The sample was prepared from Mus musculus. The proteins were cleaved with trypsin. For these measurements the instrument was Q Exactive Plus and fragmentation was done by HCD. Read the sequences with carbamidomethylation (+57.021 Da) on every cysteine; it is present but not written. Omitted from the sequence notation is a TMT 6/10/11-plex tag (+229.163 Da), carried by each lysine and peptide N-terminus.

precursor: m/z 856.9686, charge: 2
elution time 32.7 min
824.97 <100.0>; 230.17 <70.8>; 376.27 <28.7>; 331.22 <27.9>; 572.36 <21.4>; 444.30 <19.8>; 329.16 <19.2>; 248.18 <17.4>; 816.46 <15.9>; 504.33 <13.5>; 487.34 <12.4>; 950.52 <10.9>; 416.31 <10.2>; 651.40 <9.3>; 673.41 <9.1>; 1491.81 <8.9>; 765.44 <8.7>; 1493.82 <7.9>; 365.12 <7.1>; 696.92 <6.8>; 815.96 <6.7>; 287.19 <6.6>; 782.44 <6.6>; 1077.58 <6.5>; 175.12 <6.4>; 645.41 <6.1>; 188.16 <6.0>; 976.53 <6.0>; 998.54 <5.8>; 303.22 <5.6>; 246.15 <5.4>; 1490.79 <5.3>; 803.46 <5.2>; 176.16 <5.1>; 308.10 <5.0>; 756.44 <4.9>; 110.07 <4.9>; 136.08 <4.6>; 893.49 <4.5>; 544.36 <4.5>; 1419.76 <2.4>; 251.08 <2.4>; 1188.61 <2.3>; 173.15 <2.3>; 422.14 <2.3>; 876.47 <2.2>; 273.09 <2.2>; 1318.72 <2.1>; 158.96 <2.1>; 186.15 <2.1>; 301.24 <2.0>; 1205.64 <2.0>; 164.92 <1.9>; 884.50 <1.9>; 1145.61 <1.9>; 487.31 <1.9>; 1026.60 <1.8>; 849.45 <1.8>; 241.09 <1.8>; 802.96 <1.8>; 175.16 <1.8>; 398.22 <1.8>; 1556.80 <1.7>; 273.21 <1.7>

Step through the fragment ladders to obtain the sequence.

The precursor's neutral mass is 1711.923 Da, given m/z 856.9686 and charge 2+.

The y ladder begins at 19.018 (water plus a proton) and is read from the C-terminus:
y1 376.27: +357.25 = K(+229.16)
y2 504.33: +128.06 = Q
y3 651.40: +147.07 = F
y4 765.44: +114.04 = N
y5 893.49: +128.05 = Q
From the last y ion up to MH+: 819.44 = residues not identified by this step

The b ladder begins at 1.007 (a proton) and is read from the N-terminus:
b1 331.22: +330.21 = T with the terminal +229.16
b2 444.30: +113.08 = L/I
b3 572.36: +128.06 = Q
b4 673.41: +101.05 = T

Given the precursor mass, the b ion at 673.41 and the y ion at 893.49 break bonds that are 147.04 apart: M(+15.99)

Matched peptide: TLQTM(ox)QNFQK. Calculated mass: 1711.933 Da. The masses do not tell L from I, so that choice is not read from the ladders.

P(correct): 0.99
Annotation:
cleaved tag 230.17
a1 303.22
b1 331.22
y1 376.27
a2 416.31
b2 444.30
y2-17 487.31
y2 504.33
a3 544.36
b3 572.36
a4 645.41
y3 651.40
b4 673.41
b5-64 756.44
y4 765.44
precursor-64^2 824.97
y5-17 876.47
b6-64 884.50
y5 893.49
y6-64 976.53
b7-64 998.54
y7-64 1077.58
b8-64 1145.61
y8-64 1205.64
y9-64 1318.72